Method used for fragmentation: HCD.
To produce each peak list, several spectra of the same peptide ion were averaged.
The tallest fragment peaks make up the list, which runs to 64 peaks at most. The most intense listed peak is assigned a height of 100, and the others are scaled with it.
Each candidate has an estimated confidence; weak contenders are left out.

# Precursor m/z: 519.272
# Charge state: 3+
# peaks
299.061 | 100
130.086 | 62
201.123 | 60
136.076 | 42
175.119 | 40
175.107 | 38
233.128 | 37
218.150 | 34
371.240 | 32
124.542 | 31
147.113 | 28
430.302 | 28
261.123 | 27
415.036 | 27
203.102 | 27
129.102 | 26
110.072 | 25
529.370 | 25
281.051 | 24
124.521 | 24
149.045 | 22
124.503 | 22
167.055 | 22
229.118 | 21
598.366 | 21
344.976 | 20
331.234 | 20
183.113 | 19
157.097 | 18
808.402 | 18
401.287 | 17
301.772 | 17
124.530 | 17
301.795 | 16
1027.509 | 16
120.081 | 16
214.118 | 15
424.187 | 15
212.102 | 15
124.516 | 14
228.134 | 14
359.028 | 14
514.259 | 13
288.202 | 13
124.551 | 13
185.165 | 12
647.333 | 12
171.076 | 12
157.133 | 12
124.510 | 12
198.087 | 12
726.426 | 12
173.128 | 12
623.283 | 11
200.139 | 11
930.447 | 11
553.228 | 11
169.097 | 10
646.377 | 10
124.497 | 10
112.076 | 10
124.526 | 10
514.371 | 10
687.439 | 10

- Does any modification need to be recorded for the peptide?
  No, nothing to report.

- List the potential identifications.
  {"TTPYYENSAVVIAK": "almost certain"}

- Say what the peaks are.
  147.11: y1; 218.15: y2; 331.23: y3; 430.30: y4; 529.37: y5; 687.44: y7; 203.10: b2; 129.10: y1-H2O; 130.09: y1-NH3; 200.14: y2-H2O; 201.12: y2-NH3; 175.11: a2; 424.19: int PYY; 553.23: int PYYE; 136.08: imm Y

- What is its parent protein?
  ABC transporter arginine-binding protein 1 (artJ, P30860), residues 101 to 114.